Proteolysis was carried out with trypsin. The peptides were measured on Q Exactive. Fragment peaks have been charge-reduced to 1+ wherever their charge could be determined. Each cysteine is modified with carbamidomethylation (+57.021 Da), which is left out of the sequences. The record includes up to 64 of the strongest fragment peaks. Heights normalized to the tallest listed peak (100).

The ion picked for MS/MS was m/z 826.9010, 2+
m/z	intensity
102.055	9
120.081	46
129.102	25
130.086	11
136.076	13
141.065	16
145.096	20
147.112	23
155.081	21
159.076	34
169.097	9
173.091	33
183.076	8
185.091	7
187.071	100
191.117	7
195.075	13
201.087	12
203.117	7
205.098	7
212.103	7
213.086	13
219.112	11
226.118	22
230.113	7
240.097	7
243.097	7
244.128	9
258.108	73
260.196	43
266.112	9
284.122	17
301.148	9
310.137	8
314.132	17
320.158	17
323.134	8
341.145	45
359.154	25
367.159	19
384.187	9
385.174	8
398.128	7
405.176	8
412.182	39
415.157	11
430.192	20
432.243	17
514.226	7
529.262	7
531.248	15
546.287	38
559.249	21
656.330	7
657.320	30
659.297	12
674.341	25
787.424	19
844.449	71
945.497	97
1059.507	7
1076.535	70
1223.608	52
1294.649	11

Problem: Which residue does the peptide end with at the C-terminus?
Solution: That is lysine (K).

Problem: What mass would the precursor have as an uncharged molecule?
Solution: Result 1651.787 Da; calc: (m/z − 1.00728) × 2.

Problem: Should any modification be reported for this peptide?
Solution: No modification to report.

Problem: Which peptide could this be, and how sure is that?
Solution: GEATAFMTGIQNGDLK (prob. 99%)

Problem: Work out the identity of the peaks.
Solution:
187.071 → b(2)
945.497 → y(9)
258.108 → b(3)
844.449 → y(8)
1076.535 → y(10)
1223.608 → y(11)
120.081 → imm(F)
341.145 → b(4)-H2O
260.196 → y(2)
412.182 → b(5)-H2O
546.287 → y(5)
159.076 → a(2)
173.091 → int. AT
657.320 → y(6)-NH3
359.154 → b(4)
674.341 → y(6)
129.102 → y(1)-H2O
147.112 → y(1)
226.118 → int. ATA-H2O
559.249 → b(6)-H2O
155.081 → int. AT-H2O
430.192 → b(5)
145.096 → int. AT-CO
787.424 → y(7)
432.243 → y(4)
320.158 → int. TAF
201.087 → int. EA
130.086 → y(1)-NH3
1294.649 → y(12)
219.112 → int. AF
415.157 → int. QNGD
244.128 → int. ATA
102.055 → imm(E)
183.076 → int. EA-H2O
230.113 → a(3)
240.097 → b(3)-H2O
529.262 → y(5)-NH3
656.330 → y(6)-H2O
1059.507 → y(10)-NH3
191.117 → int. AF-CO

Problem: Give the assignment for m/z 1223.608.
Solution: The identity of the m/z 1223.608 peak is y(11): the last 11 residues (FMTGIQNGDLK), charge 1+.

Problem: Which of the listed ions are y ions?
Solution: y1, y2, y4, y5, y6, y7, y8, y9, y10, y11 and y12.

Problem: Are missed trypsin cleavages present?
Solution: No missed sites.